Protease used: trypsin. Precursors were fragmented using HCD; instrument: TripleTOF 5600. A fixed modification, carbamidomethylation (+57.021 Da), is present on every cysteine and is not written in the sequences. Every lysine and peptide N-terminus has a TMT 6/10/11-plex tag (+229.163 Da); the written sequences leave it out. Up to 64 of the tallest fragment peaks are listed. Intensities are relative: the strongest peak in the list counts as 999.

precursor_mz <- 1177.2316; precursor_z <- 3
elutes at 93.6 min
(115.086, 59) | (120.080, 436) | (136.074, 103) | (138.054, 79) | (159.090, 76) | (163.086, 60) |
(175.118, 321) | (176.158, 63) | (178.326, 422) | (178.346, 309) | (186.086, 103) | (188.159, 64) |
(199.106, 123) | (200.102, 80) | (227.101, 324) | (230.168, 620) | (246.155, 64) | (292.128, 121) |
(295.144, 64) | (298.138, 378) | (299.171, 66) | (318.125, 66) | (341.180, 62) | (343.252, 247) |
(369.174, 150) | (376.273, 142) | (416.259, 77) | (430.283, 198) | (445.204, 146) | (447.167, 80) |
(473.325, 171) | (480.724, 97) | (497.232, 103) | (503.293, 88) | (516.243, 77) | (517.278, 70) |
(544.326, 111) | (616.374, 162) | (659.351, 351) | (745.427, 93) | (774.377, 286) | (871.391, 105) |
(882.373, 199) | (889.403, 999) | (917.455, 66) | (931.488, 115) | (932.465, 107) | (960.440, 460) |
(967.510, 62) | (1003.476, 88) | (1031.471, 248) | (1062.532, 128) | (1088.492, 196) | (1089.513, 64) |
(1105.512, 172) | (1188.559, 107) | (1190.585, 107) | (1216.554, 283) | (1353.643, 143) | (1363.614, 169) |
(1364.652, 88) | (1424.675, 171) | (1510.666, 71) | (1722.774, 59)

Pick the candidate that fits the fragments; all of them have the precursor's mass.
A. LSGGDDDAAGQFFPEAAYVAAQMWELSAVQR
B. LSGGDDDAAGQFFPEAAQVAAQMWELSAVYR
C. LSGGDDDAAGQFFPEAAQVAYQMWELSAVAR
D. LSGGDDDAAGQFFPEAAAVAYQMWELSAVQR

Answer C: LSGGDDDAAGQFFPEAAQVAYQMWELSAVAR. Count the b and y ions that match: 12 for A, 14 for B, 21 for C and 12 for D.

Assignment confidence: secure
Identified fragments: 120.080 (imm(F)), 136.074 (imm(Y)), 159.090 (imm(W)), 175.118 (y1), 186.086 (int(GQ)), 199.106 (int(PE-CO)), 200.102 (int(AQ)), 227.101 (int(PE)), 230.168 (cleaved tag), 246.155 (y2), 292.128 (int(YQ)), 295.144 (int(FF)), 298.138 (int(PEA)), 299.171 (int(AQV)), 318.125 (int(MW)), 343.252 (b1), 369.174 (int(PEAA)), 416.259 (y4), 430.283 (b2), 445.204 (int(FPEA)), 447.167 (int(MWE)), 497.232 (int(PEAAQ)), 503.293 (y5), 516.243 (int(WELS)), 544.326 (b4), 616.374 (y6), 659.351 (b5), 774.377 (b6), 871.391 (b7-H2O), 889.403 (b7), 931.488 (y8), 960.440 (b8), 1003.476 (a9), 1031.471 (b9), 1062.532 (y9), 1088.492 (b10), 1188.559 (a11), 1190.585 (y10), 1216.554 (b11), 1353.643 (y11), 1363.614 (b12), 1424.675 (y12)